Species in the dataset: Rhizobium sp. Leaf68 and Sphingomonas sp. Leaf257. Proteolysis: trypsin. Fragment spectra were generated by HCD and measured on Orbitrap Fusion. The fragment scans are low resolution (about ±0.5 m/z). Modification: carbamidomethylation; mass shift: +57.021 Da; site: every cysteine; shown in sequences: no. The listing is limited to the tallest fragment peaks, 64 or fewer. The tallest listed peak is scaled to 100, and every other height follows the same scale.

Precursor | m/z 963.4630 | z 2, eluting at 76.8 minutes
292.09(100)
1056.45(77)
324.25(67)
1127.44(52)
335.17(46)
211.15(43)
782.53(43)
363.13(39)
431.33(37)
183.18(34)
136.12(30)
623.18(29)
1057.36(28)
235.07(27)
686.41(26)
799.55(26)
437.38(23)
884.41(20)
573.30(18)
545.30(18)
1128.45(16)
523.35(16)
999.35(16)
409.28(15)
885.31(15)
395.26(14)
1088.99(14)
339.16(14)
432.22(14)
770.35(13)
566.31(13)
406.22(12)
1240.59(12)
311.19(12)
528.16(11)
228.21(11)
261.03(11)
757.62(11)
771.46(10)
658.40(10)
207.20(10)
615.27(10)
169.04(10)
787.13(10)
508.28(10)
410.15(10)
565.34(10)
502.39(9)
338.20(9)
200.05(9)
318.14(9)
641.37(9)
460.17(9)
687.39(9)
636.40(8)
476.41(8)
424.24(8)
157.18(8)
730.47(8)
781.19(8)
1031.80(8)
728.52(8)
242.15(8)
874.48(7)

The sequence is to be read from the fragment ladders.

The precursor appears at m/z 963.4630 with charge 2+; its neutral mass is 1924.911 Da.

The y series is read from the C-terminus and starts from water plus a proton (19.018):
y 406.22: +387.20 = residues not identified by this step
y 566.31: +160.09 = C(+57.02)
y 623.18: +56.87 = G
y 770.35: +147.17 = F
y 884.41: +114.06 = N
y 999.35: +114.94 = D
y 1056.45: +57.10 = G
y 1127.44: +70.99 = A
y 1240.59: +113.15 = L/I
Subtracting the last y ion from MH+: 685.33 = residues not identified by this step

b series, reading in from the N-terminus, initial value a proton (1.007):
b2 235.07: +234.06 = a gap that may be A + Y, or F + S, or H + P, or M(+15.99) + S (this step gives no order)
b3 292.09: +57.02 = G
b4 363.13: +71.04 = A
b5 460.17: +97.04 = P
b6 573.30: +113.13 = L/I
b7 686.41: +113.11 = L/I
b8 799.55: +113.14 = L/I

Sequence with mass gaps: <234.06>GAPLLLAGDNFGC<387.20>. L stands for leucine or isoleucine, which have the same mass.

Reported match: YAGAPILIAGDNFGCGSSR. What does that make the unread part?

234.06 Da is YA, whose residues add up to 234.100.
387.20 Da is GSSR, whose residues add up to 387.187.
Total: 1924.910 Da calculated, 1924.911 Da from the precursor.

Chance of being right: 99%
Interpreted peaks:
406.22 → y4
566.31 → y5
623.18 → y6
770.35 → y7
884.41 → y8
999.35 → y9
1056.45 → y10
1127.44 → y11
1240.59 → y12
782.53 → y15++
235.07 → b2
292.09 → b3
363.13 → b4
460.17 → b5
573.30 → b6
686.41 → b7
799.55 → b8
157.18 → y1-H2O
207.20 → a2
335.17 → a4
545.30 → a6
658.40 → a7
687.39 → b7 M+1
885.31 → y8 M+1
1057.36 → y10 M+1
1128.45 → y11 M+1